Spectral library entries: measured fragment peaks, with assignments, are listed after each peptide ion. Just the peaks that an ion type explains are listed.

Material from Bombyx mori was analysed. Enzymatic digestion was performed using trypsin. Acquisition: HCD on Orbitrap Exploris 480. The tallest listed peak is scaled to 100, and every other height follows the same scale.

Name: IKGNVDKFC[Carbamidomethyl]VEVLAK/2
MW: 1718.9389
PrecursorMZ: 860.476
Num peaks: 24
200.139 18 y2-H2O
201.123 18 y2-NH3
218.150 100 y2
242.188 32 b2
331.235 66 y3
413.252 14 b4
430.302 26 y4
512.320 17 b5
559.344 12 y5
627.347 20 b6
645.840 15 b11^2
695.369 10 b12^2
702.880 12 y12-NH3^2
731.384 13 y13-NH3^2
738.410 11 b7-NH3
739.899 10 y13^2
755.446 12 b7
818.449 15 y7
851.957 16 p-NH3^2
965.512 22 y8
966.519 26 y8 iso1
1093.617 11 y9
1208.641 19 y10
1290.666 12 b11
How sure: 99%

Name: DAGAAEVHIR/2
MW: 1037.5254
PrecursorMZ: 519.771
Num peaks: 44
110.071 14 imm H
112.087 3 imm R-NH3
115.087 5 internal AA-CO
129.066 14 internal AG
143.082 4 internal AA
158.092 3 y1-NH3
159.077 90 a2
173.093 3 internal AE-CO
175.119 40 y1
187.072 57 b2
200.103 11 internal AGA
201.087 8 internal AE
226.082 4 b3-H2O
244.093 82 b3
251.151 3 internal HI
272.124 3 internal AAE
287.136 7 a4
288.204 13 y2
297.120 3 b4-H2O
315.130 20 b4
318.185 5 y5-H2O^2
327.194 4 y5^2
329.147 4 internal GAAE
362.710 22 y6^2
366.177 4 internal EVH
386.169 6 b5
398.228 10 y7^2
408.237 9 y3-NH3
425.263 33 y3
426.739 14 y8^2
437.216 5 internal AEVH
462.259 4 y9^2
507.310 3 y4-NH3
515.210 3 b6
524.331 47 y4
635.368 4 y5-H2O
636.351 4 y5-NH3
653.374 59 y5
706.403 3 y6-H2O
707.387 6 y6-NH3
724.412 100 y6
795.449 26 y7
835.446 7 y8-NH3
852.470 81 y8
How sure: 99%

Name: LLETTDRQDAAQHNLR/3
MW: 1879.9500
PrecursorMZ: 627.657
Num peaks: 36
158.093 2 y1-NH3
175.120 17 y1
199.181 59 a2
215.140 4 internal LE-CO
227.176 18 b2
243.134 3 internal LE
270.155 3 y4^2
288.205 2 y2
325.675 2 y5-NH3^2
356.219 2 b3
369.704 2 y6^2
385.222 2 y3-NH3
402.248 6 y3
405.223 3 y7^2
522.274 2 y4-NH3
539.306 10 y4
552.273 3 y14^3
589.965 4 y15^3
596.302 3 y10-NH3^2
604.818 16 y10^2
662.329 4 y11^2
667.367 5 y5
704.345 2 y12-NH3^2
712.855 11 y12^2
738.402 4 y6
754.870 6 y13-NH3^2
763.379 40 y13^2
809.439 13 y7
818.897 20 y14-H2O^2
827.901 100 y14^2
875.439 3 y15-H2O^2
875.932 5 y15-NH3^2
884.444 38 y15^2
924.469 2 y8
1052.535 3 y9
1072.531 4 b9
How sure: 99%

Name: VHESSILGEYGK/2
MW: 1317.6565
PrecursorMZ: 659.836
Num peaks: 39
147.113 19 y1
173.129 4 internal SI-CO
183.114 3 internal SI-H2O
186.124 12 y2-H2O
187.072 3 internal GE
201.123 3 internal SI
204.135 34 y2
209.140 27 a2
237.135 100 b2
239.115 7 internal HE-CO
249.099 5 internal HE-H2O
267.109 21 internal HE
300.156 5 internal LGE
348.170 4 b3-H2O
366.178 30 b3
367.199 36 y3
417.196 2 internal ESSI
453.211 4 b4
478.230 3 y4-H2O
496.242 7 y4
522.232 5 b5-H2O
540.240 6 b5
553.263 29 y5
601.299 7 y11-H2O^2
610.303 62 y11^2
625.335 4 a6
635.317 7 b6-H2O
650.834 4 p-H2O^2
653.327 6 b6
666.348 22 y6
766.417 5 b7
779.432 6 y7
823.433 5 b8
866.464 11 y8
935.480 3 y9-H2O
952.476 9 b9
953.496 43 y9
1064.527 11 y10-H2O
1082.539 66 y10
How sure: 99%

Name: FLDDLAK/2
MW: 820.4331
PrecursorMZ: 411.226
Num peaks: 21
86.097 42 imm L/I
120.081 100 imm F
129.102 8 y1-H2O
130.086 6 y1-NH3
147.113 11 y1
185.128 2 internal LA
200.140 3 y2-H2O
201.123 2 y2-NH3
218.150 13 y2
229.119 2 internal LD
231.061 3 internal DD
233.165 25 a2
261.161 2 b2
331.235 7 y3
344.146 17 internal LDD
415.181 4 internal DDLA
429.236 2 y4-NH3
446.264 6 y4
457.228 2 internal LDDL
561.289 23 y5
674.374 17 y6
How sure: 99%

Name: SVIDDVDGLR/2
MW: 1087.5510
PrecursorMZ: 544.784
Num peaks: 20
158.093 5 y1-NH3
159.113 100 a2
175.119 18 y1
185.165 3 internal VI-CO
187.108 37 b2
201.124 7 internal ID-CO
213.162 2 internal VI
229.120 6 internal ID
286.140 2 internal DGL
328.200 1 y3-NH3
330.132 2 internal DDV
344.143 2 internal IDD
345.225 36 y3
415.216 2 b4
443.222 3 y4-NH3
460.251 8 y4
559.320 19 y5
674.349 34 y6
789.375 56 y7
902.460 61 y8
How sure: 99%